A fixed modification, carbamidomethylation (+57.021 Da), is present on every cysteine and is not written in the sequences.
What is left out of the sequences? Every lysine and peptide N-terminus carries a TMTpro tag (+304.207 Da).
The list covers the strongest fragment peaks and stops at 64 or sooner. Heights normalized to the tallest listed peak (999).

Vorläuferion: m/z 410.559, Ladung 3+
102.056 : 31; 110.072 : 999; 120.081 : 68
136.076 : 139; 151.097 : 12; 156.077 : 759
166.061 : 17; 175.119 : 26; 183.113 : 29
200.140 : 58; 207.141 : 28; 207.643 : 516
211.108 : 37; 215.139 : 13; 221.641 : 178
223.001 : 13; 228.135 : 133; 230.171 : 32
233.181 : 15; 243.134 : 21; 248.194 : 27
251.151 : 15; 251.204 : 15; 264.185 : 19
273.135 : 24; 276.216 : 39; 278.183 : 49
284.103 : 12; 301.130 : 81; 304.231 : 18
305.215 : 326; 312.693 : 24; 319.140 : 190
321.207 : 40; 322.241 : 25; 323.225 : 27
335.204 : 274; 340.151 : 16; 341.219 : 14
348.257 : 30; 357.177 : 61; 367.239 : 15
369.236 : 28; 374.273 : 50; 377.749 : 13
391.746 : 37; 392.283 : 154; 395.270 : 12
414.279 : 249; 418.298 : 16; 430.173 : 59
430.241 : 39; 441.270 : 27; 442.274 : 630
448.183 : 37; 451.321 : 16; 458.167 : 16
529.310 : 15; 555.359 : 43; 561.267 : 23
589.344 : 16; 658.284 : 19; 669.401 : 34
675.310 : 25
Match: HLNLEYH
Conf.: 98%
Chemical formula: C50[13C]7H85N13[15N]2O15
Matched intensity: 74%
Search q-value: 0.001
Protein: Isocitrate dehydrogenase [NAD] subunit beta, mitochondrial (IDH3B, O43837)
Species: Homo sapiens
Neutral mass: 1228.655 Da
Matched peaks:
E immonium 102.06
H immonium 110.07
Y immonium 136.08
y1 156.08
internal-LN-28 200.14
internal-LE-28 215.14
b1^2 221.64
internal-LN 228.14
internal-LE 243.13
b2^2 278.18
y2-18 301.13
intact tag 305.22
y2 319.14
b3^2 335.20
internal-LNL 341.22
internal-NLE 357.18
b4^2 391.75
a1 414.28
y3-18 430.17
b1 442.27
y3 448.18
b2 555.36
y4 561.27
y5-17 658.28
b3 669.40
y5 675.31

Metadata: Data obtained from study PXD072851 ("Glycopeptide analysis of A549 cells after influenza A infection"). Cells lysed in strong lysis buffer, trypsin digestion, TMT labelling, glycopeptide enrichment with phenylboronic acid beads (glyco proteome), off-line pre-fractionation, nano-LC-MS/MS on Orbitrap (Q Exactive Plus / Exploris 480). Conditions of this sample: organism: Homo sapiens; influenza A virus; strain: A549; material: cells; fraction: F13. Proteolysis: trypsin. Method used for fragmentation: HCD.